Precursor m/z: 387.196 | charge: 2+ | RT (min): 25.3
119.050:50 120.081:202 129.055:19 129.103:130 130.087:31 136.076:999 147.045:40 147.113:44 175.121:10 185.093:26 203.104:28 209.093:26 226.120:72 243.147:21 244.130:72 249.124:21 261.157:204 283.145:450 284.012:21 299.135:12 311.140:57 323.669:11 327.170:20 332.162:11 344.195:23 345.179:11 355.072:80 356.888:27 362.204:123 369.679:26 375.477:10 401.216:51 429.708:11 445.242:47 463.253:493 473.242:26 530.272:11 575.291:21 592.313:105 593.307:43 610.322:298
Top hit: YFTTNK - 99%
Modified residues: none
Chemical formula: C36H52N8O11
Calculated monoisotopic mass: 772.3756 Da
Intensity explained: 85%
Protein match: AP-2 complex subunit beta (AP2B1, P63010)
Residues: 6-11
Taxon: Homo sapiens
Stretches of unproven order: none
Annotated peaks:
120.081,imm F
129.103,y1-H2O+
130.087,y1-NH3+
136.076,imm Y
147.113,y1+
185.093,int. TT-H2O
203.104,int. TT
243.147,y2-H2O+
244.130,y2-NH3+
249.124,int. FT
261.157,y2+
283.145,a2+
311.140,b2+
344.195,y3-H2O+
345.179,y3-NH3+
362.204,y3+
445.242,y4-H2O+
463.253,y4+
592.313,y5-H2O+
610.322,y5+

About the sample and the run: The analysed material came from Homo sapiens. The digest was prepared with trypsin. Method used for fragmentation: HCD.